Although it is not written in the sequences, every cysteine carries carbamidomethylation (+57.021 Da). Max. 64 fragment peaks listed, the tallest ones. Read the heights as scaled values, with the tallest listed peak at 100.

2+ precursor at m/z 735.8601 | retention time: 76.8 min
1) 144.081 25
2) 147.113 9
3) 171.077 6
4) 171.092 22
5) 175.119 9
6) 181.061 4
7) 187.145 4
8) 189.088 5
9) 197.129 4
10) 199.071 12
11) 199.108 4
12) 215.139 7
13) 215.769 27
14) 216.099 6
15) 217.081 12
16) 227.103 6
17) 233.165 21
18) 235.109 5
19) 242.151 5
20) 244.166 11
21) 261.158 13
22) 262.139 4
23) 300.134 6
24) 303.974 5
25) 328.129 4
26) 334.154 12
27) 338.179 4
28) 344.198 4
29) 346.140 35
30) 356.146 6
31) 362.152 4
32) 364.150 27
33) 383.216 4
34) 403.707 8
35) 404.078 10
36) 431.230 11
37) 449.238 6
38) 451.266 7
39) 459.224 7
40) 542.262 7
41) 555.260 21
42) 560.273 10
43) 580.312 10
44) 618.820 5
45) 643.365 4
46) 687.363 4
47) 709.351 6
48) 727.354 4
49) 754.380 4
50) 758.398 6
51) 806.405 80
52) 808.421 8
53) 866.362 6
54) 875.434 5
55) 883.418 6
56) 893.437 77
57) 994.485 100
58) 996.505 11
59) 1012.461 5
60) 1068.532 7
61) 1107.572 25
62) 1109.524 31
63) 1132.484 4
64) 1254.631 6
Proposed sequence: ESFLTSPEELYR, probability 99%
Chemical formula: C66H99N15O23; Monoisotopic mass: 1469.7038 Da; Mass error: +1.2 ppm; Explained intensity: 63%; Backbone bonds with an ion: 10 of 11; From protein: Activator of 90 kDa heat shock protein ATPase homolog 1 (AHSA1, Q3T0G3); Residues: 213-224; Organism: Bos taurus; Order not fixed by the main ion series: E1-S2
Labelled peaks: 175.119 y1; 338.179 y2; 451.266 y3; 580.312 y4; 709.351 y5; 806.405 y6; 403.707 y6++; 893.437 y7; 994.485 y8; 1107.572 y9; 1254.631 y10; 217.081 b2; 364.150 b3; 875.434 y7-H2O; 618.820 y10-H2O++; 199.071 b2-H2O; 346.140 b3-H2O; 459.224 b4-H2O; 560.273 b5-H2O; 189.088 a2; 187.145 int LT-CO; 197.129 int LT-H2O; 199.108 int PE-CO; 215.139 int LT; 227.103 int PE; 233.165 int FL-CO; 235.109 int SF; 261.158 int FL; 356.146 int PEE; 449.238 int SFLT

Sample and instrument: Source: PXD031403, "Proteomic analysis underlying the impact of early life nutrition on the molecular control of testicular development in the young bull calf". Organism: Bos taurus. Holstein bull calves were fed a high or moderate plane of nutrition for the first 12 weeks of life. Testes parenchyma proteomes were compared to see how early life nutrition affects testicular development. Conditions of this sample: material: testes parenchyma. Proteolysis: trypsin. The instrument in this experiment was Q Exactive; ions were fragmented by HCD.